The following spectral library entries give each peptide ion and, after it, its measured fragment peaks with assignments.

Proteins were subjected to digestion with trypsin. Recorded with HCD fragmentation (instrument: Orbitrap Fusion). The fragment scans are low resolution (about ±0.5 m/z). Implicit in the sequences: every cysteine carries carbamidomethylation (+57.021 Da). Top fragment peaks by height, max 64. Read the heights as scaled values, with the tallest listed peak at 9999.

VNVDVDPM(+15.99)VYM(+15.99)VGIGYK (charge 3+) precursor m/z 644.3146
214.14 (rel. 9999) b2
514.45 (rel. 9595)
849.25 (rel. 7453)
784.51 (rel. 7251)
638.98 (rel. 7222)
892.86 (rel. 7193) b16++
946.47 (rel. 6397) y8
810.41 (rel. 5692)
215.14 (rel. 5669)
613.45 (rel. 5658)
640.12 (rel. 5591)
636.28 (rel. 5363) y6
635.08 (rel. 5228)
136.02 (rel. 4988) immonium Y
947.48 (rel. 4901) y8 M+1
513.29 (rel. 4870)
1073.45 (rel. 4826)
1027.53 (rel. 4670)
704.39 (rel. 4549)
626.56 (rel. 4437)
169.04 (rel. 4390)
235.10 (rel. 4388)
642.28 (rel. 4344) b6
367.25 (rel. 4324) y3
633.22 (rel. 4315)
1045.64 (rel. 4284) y9
537.18 (rel. 4177) y5
245.22 (rel. 4136)
485.46 (rel. 4079)
811.51 (rel. 3963)
1072.58 (rel. 3957)
722.50 (rel. 3836)
785.45 (rel. 3819)
183.05 (rel. 3802)
882.42 (rel. 3464)
853.45 (rel. 3418)
370.37 (rel. 3409)
512.21 (rel. 3386)
778.25 (rel. 3366)
812.51 (rel. 3346)
313.38 (rel. 3282)
330.16 (rel. 3270)
770.54 (rel. 3265)
474.47 (rel. 3253)
886.41 (rel. 3250) b8
120.24 (rel. 3227)
554.79 (rel. 3227)
614.45 (rel. 3169)
261.07 (rel. 3152)
397.39 (rel. 3123)
689.29 (rel. 3106)
603.51 (rel. 3089)
771.58 (rel. 3042)
268.22 (rel. 3031)
400.21 (rel. 3031)
958.52 (rel. 3028)
186.15 (rel. 3008) a2
690.35 (rel. 3002)
545.14 (rel. 2990)
783.48 (rel. 2956) y7
561.14 (rel. 2940)
817.39 (rel. 2933)
772.34 (rel. 2898)
733.32 (rel. 2882)
Certainty: 99%

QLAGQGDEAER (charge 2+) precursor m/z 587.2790
578.43 (rel. 9999) precursor-H2O++
528.12 (rel. 7494)
503.91 (rel. 6791)
932.42 (rel. 6620) y9
676.30 (rel. 4904) y6
548.99 (rel. 4631)
861.37 (rel. 3186) y8
569.51 (rel. 3125)
498.65 (rel. 3061)
214.10 (rel. 2663) a2
933.41 (rel. 2477) y9 M+1
507.61 (rel. 2458)
557.13 (rel. 1952)
537.43 (rel. 1885)
490.80 (rel. 1841)
505.70 (rel. 1811)
474.16 (rel. 1800)
551.81 (rel. 1795)
677.35 (rel. 1577) y6 M+1
579.40 (rel. 1560)
482.06 (rel. 1432)
175.06 (rel. 1333) y1
516.30 (rel. 1333)
197.06 (rel. 1288)
521.27 (rel. 1288)
195.99 (rel. 1194)
242.12 (rel. 1167) b2
491.68 (rel. 1124)
568.52 (rel. 1107)
480.09 (rel. 1093)
387.13 (rel. 1053)
423.17 (rel. 1047)
607.83 (rel. 1032)
296.09 (rel. 999) b3-NH3
476.15 (rel. 987)
454.56 (rel. 978)
186.08 (rel. 975)
483.09 (rel. 972)
495.55 (rel. 959)
488.04 (rel. 956)
550.64 (rel. 935)
428.24 (rel. 934)
532.49 (rel. 911)
446.47 (rel. 893)
518.49 (rel. 886)
353.23 (rel. 885) b4-NH3
314.22 (rel. 876)
502.92 (rel. 875)
570.19 (rel. 875)
424.24 (rel. 853)
470.86 (rel. 850)
136.11 (rel. 850)
934.42 (rel. 846)
129.11 (rel. 845)
1045.58 (rel. 823) y10
449.95 (rel. 804)
157.17 (rel. 799) y1-H2O
561.10 (rel. 798)
514.98 (rel. 790)
313.03 (rel. 758) b3
486.26 (rel. 751) y4-H2O
413.47 (rel. 732)
489.65 (rel. 729)
461.26 (rel. 710)
Certainty: 99%

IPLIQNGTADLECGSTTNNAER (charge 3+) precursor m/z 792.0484
1024.57 (rel. 9999)
949.39 (rel. 5712) y9
1109.48 (rel. 5444) y10
704.36 (rel. 3728) y6
603.25 (rel. 3425) y5
1266.64 (rel. 3396)
805.41 (rel. 3205) y7
892.51 (rel. 3186) y8
1025.59 (rel. 2597)
1110.46 (rel. 2282) y10 M+1
1137.54 (rel. 2197)
565.33 (rel. 2074) b5
950.42 (rel. 2065) y9 M+1
1238.45 (rel. 1888) y11
705.41 (rel. 1780) y6 M+1
133.01 (rel. 1655)
175.04 (rel. 1545) y1
555.51 (rel. 1517)
1023.47 (rel. 1478) b10
696.88 (rel. 1417)
893.42 (rel. 1400) y8 M+1
1092.50 (rel. 1398)
503.79 (rel. 1385)
613.05 (rel. 1306)
446.39 (rel. 1260)
838.49 (rel. 1238)
1111.53 (rel. 1229)
1239.67 (rel. 1215)
806.46 (rel. 1213) y7 M+1
569.33 (rel. 1155)
931.36 (rel. 1137) y9-H2O
546.55 (rel. 1113)
1267.63 (rel. 1098)
839.48 (rel. 1080)
856.36 (rel. 1077)
243.17 (rel. 1018)
375.17 (rel. 1009) y3
694.38 (rel. 980)
604.17 (rel. 979) y5 M+1
909.81 (rel. 932)
680.37 (rel. 885)
588.30 (rel. 860)
512.94 (rel. 851)
1091.54 (rel. 851)
452.44 (rel. 845)
913.28 (rel. 844)
1136.66 (rel. 803) b11
891.63 (rel. 795)
1220.47 (rel. 792) y11-H2O
398.17 (rel. 788)
1073.37 (rel. 778) y20-H2O++
438.30 (rel. 770)
925.15 (rel. 744)
537.29 (rel. 726) a5
354.08 (rel. 720)
593.28 (rel. 688)
689.48 (rel. 682)
702.35 (rel. 677)
385.34 (rel. 676)
537.98 (rel. 673)
428.91 (rel. 672)
324.23 (rel. 669) b3
932.33 (rel. 666)
410.26 (rel. 662)
Certainty: 99%

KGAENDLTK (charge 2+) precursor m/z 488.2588
479.65 (rel. 9999) precursor-H2O++
129.08 (rel. 8992) y1-H2O
847.46 (rel. 8644) y8
848.45 (rel. 4863) y8 M+1
480.27 (rel. 4515)
147.11 (rel. 3595) y1
248.15 (rel. 3555) y2
361.34 (rel. 2787) y3
470.30 (rel. 2694)
615.30 (rel. 2598) b6
873.38 (rel. 2523)
130.05 (rel. 2368)
728.36 (rel. 2288) b7
453.34 (rel. 2281)
790.39 (rel. 2231) y7
411.06 (rel. 2068)
416.94 (rel. 2038)
401.62 (rel. 1950)
829.44 (rel. 1808) b8
418.31 (rel. 1763)
407.56 (rel. 1717)
422.58 (rel. 1656)
437.11 (rel. 1537)
416.17 (rel. 1534)
471.15 (rel. 1469)
426.92 (rel. 1454)
428.88 (rel. 1449)
392.44 (rel. 1412)
431.75 (rel. 1378)
230.24 (rel. 1366)
136.03 (rel. 1337)
415.04 (rel. 1316)
405.24 (rel. 1312)
403.69 (rel. 1253)
598.21 (rel. 1225) b6-NH3
874.46 (rel. 1201)
359.19 (rel. 1193)
419.43 (rel. 1183)
435.13 (rel. 1176)
438.54 (rel. 1162)
616.14 (rel. 1144) b6 M+1
665.81 (rel. 1140)
343.16 (rel. 1119)
729.35 (rel. 1087) b7 M+1
472.03 (rel. 1084)
260.27 (rel. 1081)
437.83 (rel. 1077)
830.44 (rel. 1072)
430.97 (rel. 1066)
425.79 (rel. 1047)
398.10 (rel. 1035)
420.36 (rel. 1021)
427.94 (rel. 997)
241.85 (rel. 983)
701.34 (rel. 978) y6-H2O
229.04 (rel. 966)
590.37 (rel. 961) y5
610.37 (rel. 961)
482.27 (rel. 947) b5-H2O
410.38 (rel. 940)
406.36 (rel. 921)
456.81 (rel. 889)
439.22 (rel. 880)
386.17 (rel. 879) b4
Certainty: 99%